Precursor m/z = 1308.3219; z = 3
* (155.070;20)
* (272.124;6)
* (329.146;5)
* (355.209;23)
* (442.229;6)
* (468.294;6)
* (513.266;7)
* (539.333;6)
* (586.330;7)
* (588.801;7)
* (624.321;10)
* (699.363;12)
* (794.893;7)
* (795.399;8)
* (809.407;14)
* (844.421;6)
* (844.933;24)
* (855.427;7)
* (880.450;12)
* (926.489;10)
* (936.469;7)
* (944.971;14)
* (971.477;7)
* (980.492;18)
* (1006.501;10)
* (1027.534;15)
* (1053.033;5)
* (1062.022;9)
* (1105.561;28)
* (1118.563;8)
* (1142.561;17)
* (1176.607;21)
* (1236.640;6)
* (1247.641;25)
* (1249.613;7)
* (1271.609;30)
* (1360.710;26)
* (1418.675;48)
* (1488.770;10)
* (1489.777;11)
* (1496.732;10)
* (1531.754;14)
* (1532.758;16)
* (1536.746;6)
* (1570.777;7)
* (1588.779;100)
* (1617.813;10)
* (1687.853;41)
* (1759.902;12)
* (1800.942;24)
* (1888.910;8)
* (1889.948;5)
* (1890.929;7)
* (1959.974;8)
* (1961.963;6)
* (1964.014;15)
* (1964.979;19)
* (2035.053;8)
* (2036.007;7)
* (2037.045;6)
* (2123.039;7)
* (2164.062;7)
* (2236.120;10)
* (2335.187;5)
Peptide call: TDLRFQSSAVAALQEAAEAYLVGLFEDTNLC[Carbamidomethyl]AIHAK
Reliability: high, 99%
Modifications: carbamidomethylation on C31
Chemical formula: C173H272N46O56S
Calculated mass: 3921.9571 Da
Matched intensity: 86%
Backbone bonds with an ion: 24 of 35
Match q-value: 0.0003
Ion assignments:
ion	m/z
y3 +HAK	355.21
y4 +I	468.29
y5 +A	539.33
y6 +C[Carbamidomethyl]	699.36
y8 +NL	926.49
y9 +T	1027.53
y10 +D	1142.56
y11 +E	1271.61
y12 +F	1418.68
y13 +L	1531.75
y14 +G	1588.78
y14²⁺	794.89
y15 +V	1687.85
y15²⁺	844.42
y16 +L	1800.94
y17 +Y	1964.01
y18 +A	2035.05
y19 +E	2164.06
b9	1006.50
b10 +V	1105.56
b11 +A	1176.61
b11²⁺	588.80
b12 +A	1247.64
b12²⁺	624.32
b13 +L	1360.71
b14 +Q	1488.77
b15 +E	1617.81
b15²⁺	809.41
b16²⁺ +A	844.93
b17 +A	1759.90
b17²⁺	880.45
b18 +E	1888.91
b18²⁺	944.97
b19 +A	1959.97
b19²⁺	980.49
b20 +Y	2123.04
b20²⁺	1062.02
b21 +L	2236.12
b21²⁺	1118.56
b22 +V	2335.19
y14-H2O	1570.78
b18-NH3²⁺	936.47
b19-H2O²⁺	971.48
b20-H2O²⁺	1053.03
int EAA	272.12
int QEA	329.15
int ALQE	442.23
y14²⁺ iso1	795.40
b14 iso1	1489.78
y13 iso1	1532.76

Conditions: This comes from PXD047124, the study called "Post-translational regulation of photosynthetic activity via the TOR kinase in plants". Organism: Nicotiana benthamiana. Conditions of this sample: material: leaf; treatment: vehicle (DMSO). The proteins had been digested by trypsin. Instrument = Q Exactive; fragmentation = HCD.